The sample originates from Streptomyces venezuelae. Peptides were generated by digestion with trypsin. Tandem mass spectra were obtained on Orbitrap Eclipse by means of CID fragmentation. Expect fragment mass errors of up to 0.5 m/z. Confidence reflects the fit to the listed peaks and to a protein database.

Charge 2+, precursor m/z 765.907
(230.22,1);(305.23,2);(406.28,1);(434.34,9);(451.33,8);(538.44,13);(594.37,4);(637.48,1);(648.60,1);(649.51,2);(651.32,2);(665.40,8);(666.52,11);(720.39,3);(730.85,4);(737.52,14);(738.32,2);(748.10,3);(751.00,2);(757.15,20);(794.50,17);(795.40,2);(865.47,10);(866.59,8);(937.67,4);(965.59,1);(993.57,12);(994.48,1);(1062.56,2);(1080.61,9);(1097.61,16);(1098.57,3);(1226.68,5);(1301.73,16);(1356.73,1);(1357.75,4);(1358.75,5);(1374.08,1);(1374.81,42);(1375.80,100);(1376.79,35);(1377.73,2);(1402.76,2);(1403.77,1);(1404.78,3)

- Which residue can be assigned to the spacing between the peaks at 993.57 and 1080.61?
  The match is serine (S): gap 87.04, residue mass 87.03.

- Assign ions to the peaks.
  451.33 is y1, 538.44 is y2, 666.52 is y3, 737.52 is y4, 937.67 is y6, 1097.61 is y7, 434.34 is b1, 594.37 is b2, 665.40 is b3, 794.50 is b4, 865.47 is b5, 993.57 is b6, 1080.61 is b7, 649.51 is y3-NH3, 720.39 is y4-NH3, 1062.56 is b7-H2O, 757.15 is parent-H2O(2+), 738.32 is y4 isotope, 795.40 is b4 isotope, 994.48 is b6 isotope, 1098.57 is y7 isotope

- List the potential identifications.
  [TMTpro]-EC[Carbamidomethyl]AEAQSK[TMTpro]
Probability correct: 0.99

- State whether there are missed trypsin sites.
  Missed cleavages: none.

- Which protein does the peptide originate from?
  assimilatory sulfite reductase (ferredoxin) (DEJ47_11505, A0A5P2B9C3), residues 688 to 695 (not unique: other genes encoding it, 5).